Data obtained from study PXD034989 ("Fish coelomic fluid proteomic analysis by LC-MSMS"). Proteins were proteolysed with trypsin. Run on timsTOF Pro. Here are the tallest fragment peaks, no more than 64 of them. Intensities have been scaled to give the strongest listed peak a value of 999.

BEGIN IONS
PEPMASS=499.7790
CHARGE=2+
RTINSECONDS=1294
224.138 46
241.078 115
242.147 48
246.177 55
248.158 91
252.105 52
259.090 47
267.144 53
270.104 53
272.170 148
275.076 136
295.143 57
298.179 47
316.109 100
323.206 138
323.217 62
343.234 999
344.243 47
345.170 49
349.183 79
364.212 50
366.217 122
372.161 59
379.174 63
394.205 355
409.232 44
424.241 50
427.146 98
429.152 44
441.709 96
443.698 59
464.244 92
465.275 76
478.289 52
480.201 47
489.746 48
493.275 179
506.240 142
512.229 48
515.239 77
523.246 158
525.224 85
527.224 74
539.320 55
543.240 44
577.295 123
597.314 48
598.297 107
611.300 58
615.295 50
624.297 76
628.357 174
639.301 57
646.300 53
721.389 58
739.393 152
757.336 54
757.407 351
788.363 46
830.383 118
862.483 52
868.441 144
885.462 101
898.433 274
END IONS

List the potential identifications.
IQEEGVPVK
ID confidence: almost certain, 99%

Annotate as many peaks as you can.
* 343.234 = y3
* 757.407 = y7
* 628.357 = y6
* 739.393 = y7-H2O
* 868.441 = y8-NH3
* 885.462 = y8
* 316.109 = int. EEG
* 639.301 = b6-NH3
* 246.177 = y2
* 242.147 = b2
* 224.138 = b2-H2O

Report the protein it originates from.
Angiotensinogen (agt, A0A8D0DFR4, Sander lucioperca), residues 427 to 435.